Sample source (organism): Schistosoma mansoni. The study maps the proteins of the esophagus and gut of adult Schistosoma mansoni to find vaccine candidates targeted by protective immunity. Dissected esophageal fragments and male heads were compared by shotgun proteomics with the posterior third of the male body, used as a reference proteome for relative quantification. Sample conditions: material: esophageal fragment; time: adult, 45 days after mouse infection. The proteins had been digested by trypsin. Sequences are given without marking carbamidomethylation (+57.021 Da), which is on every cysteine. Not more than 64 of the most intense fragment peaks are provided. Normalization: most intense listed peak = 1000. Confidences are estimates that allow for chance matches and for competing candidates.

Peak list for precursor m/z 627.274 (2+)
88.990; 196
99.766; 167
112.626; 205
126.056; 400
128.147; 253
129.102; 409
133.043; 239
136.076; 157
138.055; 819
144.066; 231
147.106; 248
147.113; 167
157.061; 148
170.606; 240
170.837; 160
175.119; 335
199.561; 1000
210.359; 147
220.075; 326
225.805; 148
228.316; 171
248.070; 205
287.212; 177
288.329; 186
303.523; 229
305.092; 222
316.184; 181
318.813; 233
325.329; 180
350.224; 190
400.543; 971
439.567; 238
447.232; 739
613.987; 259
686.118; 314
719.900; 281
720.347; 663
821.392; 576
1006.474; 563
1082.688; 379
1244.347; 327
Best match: CSGQTCISANR
Reliability: confident, 99%
Other contenders: none
PTMs: only the fixed ones
Molecular formula: C46H80N18O19S2
Matched intensity: 29%
Bonds covered: 6 of 10
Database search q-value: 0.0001
Protein's organism: Schistosoma mansoni
Order not shown by the fragments: C1-S2, C6-I7, S8-N10
Peaks accounted for:
175.119,y1+
447.232,y4+
720.347,y6+
821.392,y7+
1006.474,y9+
248.070,b2+
305.092,b3+
133.043,a1+
220.075,a2+